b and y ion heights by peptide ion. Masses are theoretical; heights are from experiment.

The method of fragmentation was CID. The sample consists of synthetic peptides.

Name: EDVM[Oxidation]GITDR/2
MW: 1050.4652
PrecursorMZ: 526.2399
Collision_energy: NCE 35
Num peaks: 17
175.119 80 y1
245.077 30 b2
290.146 130 y2
344.145 30 b3
354.671 110 y6^2+
391.194 999 y3
404.205 140 y7^2+
461.719 40 y8^2+
491.181 60 b4
504.278 50 y4
561.299 569 y5
661.286 70 b6
708.334 150 y6
762.334 10 b7
807.403 50 y7
877.361 50 b8
922.430 250 y8

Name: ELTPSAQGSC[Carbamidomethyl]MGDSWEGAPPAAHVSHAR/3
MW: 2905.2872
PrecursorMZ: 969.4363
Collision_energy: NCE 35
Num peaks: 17
470.247 31 y4
521.781 406 y10^2+
585.810 94 y12^2+
727.362 31 b7
786.887 156 y15^2+
844.400 31 y16^2+
848.449 31 y8
872.911 31 y17^2+
938.431 94 y18^2+
945.501 62 y9
1018.447 94 y19^2+
1042.554 94 y10
1090.474 562 y21^2+
1154.503 250 y22^2+
1233.537 94 y24^2+
1282.064 999 y25^2+
1334.535 62 b13

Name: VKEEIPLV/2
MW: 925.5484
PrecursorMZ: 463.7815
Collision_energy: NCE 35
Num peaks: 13
228.171 50 b2
231.170 30 y2
328.223 999 y3
348.700 70 b6^2+
405.242 240 b7^2+
414.247 20 y7^2+
441.307 509 y4
486.256 70 b4
599.340 999 b5
696.393 50 b6
699.392 70 y6
809.477 330 b7
827.487 30 y7

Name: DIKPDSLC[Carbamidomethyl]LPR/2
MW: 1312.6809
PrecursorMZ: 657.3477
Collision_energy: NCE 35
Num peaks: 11
272.172 10 y2
479.245 50 y8^2+
543.292 420 y9^2+
545.286 20 y4
569.293 30 b5
599.834 420 y10^2+
745.403 80 y6
860.429 20 y7
957.482 999 y8
1042.524 10 b9
1085.577 10 y9

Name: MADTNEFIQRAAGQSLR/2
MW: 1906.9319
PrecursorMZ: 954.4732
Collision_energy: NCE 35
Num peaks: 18
560.315 30 y5
623.854 130 y11^2+
631.352 30 y6
688.376 20 y12^2+
702.389 70 y7
703.330 20 b13^2+
745.397 20 y13^2+
795.921 999 y14^2+
853.434 90 y15^2+
858.490 10 y8
922.398 130 b8
1206.557 30 b10
1277.594 20 b11
1348.631 30 b12
1405.653 10 b13
1533.711 10 b14
1705.862 10 y15
1733.828 30 b16

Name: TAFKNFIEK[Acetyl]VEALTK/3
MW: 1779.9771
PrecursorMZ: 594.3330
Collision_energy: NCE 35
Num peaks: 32
173.092 60 b2
248.160 100 y2
281.653 20 b5^2+
320.160 20 b3
330.700 20 y6^2+
355.187 30 b6^2+
361.245 60 y3
411.729 60 b7^2+
415.753 50 y7^2+
432.282 160 y4
448.255 30 b4
476.250 80 b8^2+
480.274 230 y8^2+
536.816 80 y9^2+
561.324 759 y5
562.298 430 b5
610.837 280 b10^2+
660.393 400 y6
667.372 40 y11^2+
675.359 160 b11^2+
709.367 110 b6
710.877 130 b12^2+
731.419 60 y12^2+
767.419 210 b13^2+
804.953 999 y13^2+
817.943 370 b14^2+
822.451 190 b7
830.498 140 y7
840.472 110 y14^2+
951.493 50 b8
959.541 190 y8
1121.599 20 b9

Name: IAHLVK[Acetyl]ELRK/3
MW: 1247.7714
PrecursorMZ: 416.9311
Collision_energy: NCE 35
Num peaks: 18
147.113 35 y1
185.128 70 b2
208.653 23 y3^2+
273.174 12 y4^2+
303.214 23 y2
322.187 70 b3
352.726 23 b6^2+
358.227 35 y5^2+
407.761 360 y6^2+
435.271 23 b4
464.303 256 y7^2+
532.832 999 y8^2+
534.340 23 b5
545.341 70 y4
551.840 46 b9^2+
568.351 523 y9^2+
704.445 23 b6
814.515 12 y6

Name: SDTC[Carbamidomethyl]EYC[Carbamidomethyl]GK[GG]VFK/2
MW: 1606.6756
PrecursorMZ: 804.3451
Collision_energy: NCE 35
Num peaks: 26
294.181 150 y2
304.114 20 b3
393.250 170 y3
426.723 10 y6^2+
464.145 30 b4
572.776 10 y8^2+
593.187 130 b5
608.224 10 b9^2+
635.388 90 y4
652.792 350 y9^2+
657.758 20 b10^2+
692.409 460 y5
703.316 999 y10^2+
731.292 20 b11^2+
756.250 180 b6
760.829 110 y11^2+
852.440 619 y6
916.281 120 b7
973.303 30 b8
1015.503 749 y7
1144.546 360 y8
1215.441 190 b9
1304.576 80 y9
1314.509 190 b10
1405.624 20 y10
1461.577 180 b11

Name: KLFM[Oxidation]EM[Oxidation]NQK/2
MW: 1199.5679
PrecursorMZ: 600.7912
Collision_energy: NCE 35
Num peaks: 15
242.186 143 b2
275.171 41 y2
389.255 204 b3
406.688 61 b6^2+
463.709 82 b7^2+
480.202 82 y7^2+
527.738 265 b8^2+
536.290 347 b4
536.744 999 y8^2+
665.333 326 b5
812.368 306 b6
926.411 122 b7
959.396 469 y7
1054.470 245 b8
1072.480 408 y8

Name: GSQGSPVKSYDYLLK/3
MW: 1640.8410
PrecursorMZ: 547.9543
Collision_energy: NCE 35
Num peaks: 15
273.119 20 b3
330.141 10 b4
417.173 20 b5
496.246 20 b10^2+
515.284 40 y8^2+
536.344 400 y4
613.294 110 b7
651.371 80 y5
656.861 50 y11^2+
685.372 999 y12^2+
741.389 70 b8
748.375 20 b14^2+
749.401 280 y13^2+
814.435 20 y6
901.467 60 y7

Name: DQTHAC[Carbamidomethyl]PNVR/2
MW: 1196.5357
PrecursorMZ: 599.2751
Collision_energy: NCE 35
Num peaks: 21
175.119 30 y1
244.093 90 b2
274.187 50 y2
345.140 50 b3
388.230 20 y3
405.664 20 b7^2+
427.208 769 y7^2+
462.685 10 b8^2+
477.732 699 y8^2+
482.199 210 b4
485.283 669 y4
512.219 30 b9^2+
541.762 390 y9^2+
553.237 410 b5
645.314 739 y5
713.267 380 b6
716.351 999 y6
853.410 360 y7
924.363 30 b8
954.457 170 y8
1023.431 100 b9

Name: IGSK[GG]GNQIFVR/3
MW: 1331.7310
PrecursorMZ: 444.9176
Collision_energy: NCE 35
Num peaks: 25
171.113 30 b2
175.119 20 y1
211.132 20 y3^2+
250.645 10 b4^2+
258.145 40 b3
267.674 40 y4^2+
274.187 80 y2
331.703 50 y5^2+
336.177 30 b6^2+
388.724 20 y6^2+
400.206 240 b7^2+
417.235 80 y7^2+
421.256 999 y3
456.749 150 b8^2+
500.283 20 b4
530.283 20 b9^2+
534.340 340 y4
538.304 20 y8^2+
557.304 30 b5
579.817 10 b10^2+
581.820 120 y9^2+
610.331 100 y10^2+
662.398 30 y5
671.347 40 b6
799.406 70 b7

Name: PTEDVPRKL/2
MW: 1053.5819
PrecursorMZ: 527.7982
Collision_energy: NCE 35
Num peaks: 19
199.108 160 b2
260.197 30 y2
306.713 50 y5^2+
328.150 100 b3
364.227 40 y6^2+
398.203 20 b7^2+
416.298 50 y3
428.748 140 y7^2+
443.177 799 b4
462.251 539 b8^2+
479.272 509 y8^2+
513.351 999 y4
542.246 160 b5
612.419 839 y5
727.446 370 y6
795.400 40 b7
856.489 519 y7
923.495 50 b8
957.536 200 y8

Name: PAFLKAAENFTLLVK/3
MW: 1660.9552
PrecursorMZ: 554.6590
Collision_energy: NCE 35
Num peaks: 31
169.097 50 b2
246.181 20 y2
314.694 20 b6^2+
316.166 50 b3
359.265 20 y3
360.736 10 y6^2+
414.734 60 b8^2+
429.250 50 b4
471.756 20 b9^2+
472.349 50 y4
482.279 30 y8^2+
517.798 30 y9^2+
545.290 160 b10^2+
573.397 100 y5
595.814 40 b11^2+
617.364 130 y11^2+
628.382 20 b6
652.356 50 b12^2+
673.906 170 y12^2+
699.419 40 b7
708.898 60 b13^2+
720.465 80 y6
747.440 999 y13^2+
758.432 20 b14^2+
782.958 509 y14^2+
828.461 30 b8
834.508 90 y7
942.504 10 b9
963.551 30 y8
1034.588 20 y9
1105.625 30 y10